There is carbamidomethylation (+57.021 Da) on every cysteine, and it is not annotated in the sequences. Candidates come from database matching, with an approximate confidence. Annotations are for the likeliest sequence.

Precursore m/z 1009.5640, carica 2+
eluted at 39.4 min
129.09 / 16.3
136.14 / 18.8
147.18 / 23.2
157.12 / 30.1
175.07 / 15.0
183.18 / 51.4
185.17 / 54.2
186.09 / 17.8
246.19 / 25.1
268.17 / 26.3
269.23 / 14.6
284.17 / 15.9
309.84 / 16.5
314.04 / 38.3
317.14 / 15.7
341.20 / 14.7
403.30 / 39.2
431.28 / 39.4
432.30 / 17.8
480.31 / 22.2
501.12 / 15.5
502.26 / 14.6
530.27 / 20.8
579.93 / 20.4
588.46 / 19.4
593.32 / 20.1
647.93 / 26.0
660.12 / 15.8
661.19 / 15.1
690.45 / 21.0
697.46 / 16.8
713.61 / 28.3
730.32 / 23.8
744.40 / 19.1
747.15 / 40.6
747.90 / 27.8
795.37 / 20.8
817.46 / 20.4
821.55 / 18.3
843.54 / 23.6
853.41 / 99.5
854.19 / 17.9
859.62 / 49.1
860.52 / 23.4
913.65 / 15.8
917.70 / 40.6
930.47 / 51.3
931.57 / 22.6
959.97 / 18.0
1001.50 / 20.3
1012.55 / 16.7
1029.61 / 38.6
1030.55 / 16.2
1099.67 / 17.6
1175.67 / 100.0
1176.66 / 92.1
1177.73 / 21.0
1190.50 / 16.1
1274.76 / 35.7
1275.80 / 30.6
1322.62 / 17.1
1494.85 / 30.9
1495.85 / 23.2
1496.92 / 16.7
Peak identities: 1175.67 = y10+; 853.41 = y15++; 1176.66 = y10+ iso1; 185.17 = b2+; 917.70 = y16++; 314.04 = b3+; 1274.76 = y11+; 1494.85 = y13+; 1275.80 = y11+ iso1; 157.12 = a2+; 713.61 = b13++; 246.19 = y2+; 843.54 = b8+; 1495.85 = y13+ iso1; 147.18 = y1+; 480.31 = y4+; 593.32 = y5+; 588.46 = y10++; 744.40 = b7+; 136.14 = imm Y; 821.55 = y7+; 129.09 = y1-H2O+; 317.14 = y3+
Possible peptides:
1. LAEPIGYVPKEDILYAVK (confidence 99%)
PTMs: none; Formula: C96H152N20O27; Calculated mass: 2017.1136 Da; Precursor error: -0.1 ppm; Matched intensity: 47%; Cleavages seen: 11 of 17; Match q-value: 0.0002; Measured neutral mass: 2017.113 Da; Order taken from the database: L1-A2, P4-I5, G6-Y7, P9-E11, D12-I13

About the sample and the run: Sample source (organism): Arabidopsis thaliana. The study asks how CLE45 peptide signalling through the receptor kinase BAM3 regulates its downstream effector MAKR5 in Arabidopsis vascular development. MAKR5-GFP was immunoprecipitated from wild-type or bam3-2 backgrounds after mock or CLE45 treatment in three experiments (roots, seedlings, VISUAL-assay cotyledons). Interactors and MAKR5 phosphorylation were analysed by LC-MS/MS. Digestion was done with trypsin. Instrument = Orbitrap Fusion. Fragment tolerance: 0.5 m/z.